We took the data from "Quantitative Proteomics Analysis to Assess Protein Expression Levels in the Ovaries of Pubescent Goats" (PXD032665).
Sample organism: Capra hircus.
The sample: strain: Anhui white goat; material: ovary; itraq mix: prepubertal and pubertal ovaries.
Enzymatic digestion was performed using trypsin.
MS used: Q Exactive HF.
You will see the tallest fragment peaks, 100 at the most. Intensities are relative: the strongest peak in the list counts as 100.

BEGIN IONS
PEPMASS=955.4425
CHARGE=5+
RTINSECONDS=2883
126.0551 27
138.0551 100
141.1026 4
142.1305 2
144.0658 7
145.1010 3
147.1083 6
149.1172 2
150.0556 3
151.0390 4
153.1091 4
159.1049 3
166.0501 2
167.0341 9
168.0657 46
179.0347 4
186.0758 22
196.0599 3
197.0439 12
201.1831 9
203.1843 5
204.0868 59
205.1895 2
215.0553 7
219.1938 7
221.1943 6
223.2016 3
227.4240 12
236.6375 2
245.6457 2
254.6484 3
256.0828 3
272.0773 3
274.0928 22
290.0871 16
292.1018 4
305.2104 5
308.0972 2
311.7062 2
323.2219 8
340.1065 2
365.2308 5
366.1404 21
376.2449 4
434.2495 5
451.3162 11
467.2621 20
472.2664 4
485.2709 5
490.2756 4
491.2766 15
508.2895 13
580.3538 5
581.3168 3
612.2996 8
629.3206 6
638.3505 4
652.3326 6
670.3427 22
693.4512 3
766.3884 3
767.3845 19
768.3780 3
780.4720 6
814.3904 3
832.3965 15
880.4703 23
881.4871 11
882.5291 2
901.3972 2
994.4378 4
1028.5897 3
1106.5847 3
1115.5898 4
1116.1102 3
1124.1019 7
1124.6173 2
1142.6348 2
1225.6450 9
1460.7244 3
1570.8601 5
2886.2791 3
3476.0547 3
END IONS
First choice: (+304.21)-ADFELPQNFTSLEK(+304.21) carrying about 2524 Da of N-glycan of unsettled composition, taking the precursor as the M+2 isotope peak
How sure: 90%
Precursor neutral mass: 4772.176 Da
Marked peaks: y1 +K(+304.21) 451.3162 | y2 +E 580.3538 | y3 +L 693.4512 | y4 +S 780.4720 | y6 +FT 1028.5897 | y7 +N 1142.6348 | b1 +(+304.21)-A 376.2449 | b2 +D 491.2766 | b3 +F 638.3505 | b4 +E 767.3845 | b5 +L 880.4703 | y7-H2O 1124.6173 | HexNAc fragment oxonium 138.0551 | HexNAc fragment oxonium 144.0658 | HexNAc-2H2O oxonium 168.0657 | HexNAc-H2O oxonium 186.0758 | HexNAc oxonium 204.0868 | HexHexNAc oxonium 366.1404 | Y0^2 1124.1019 | Y1^2 1225.6450 | cleaved tag 305.2104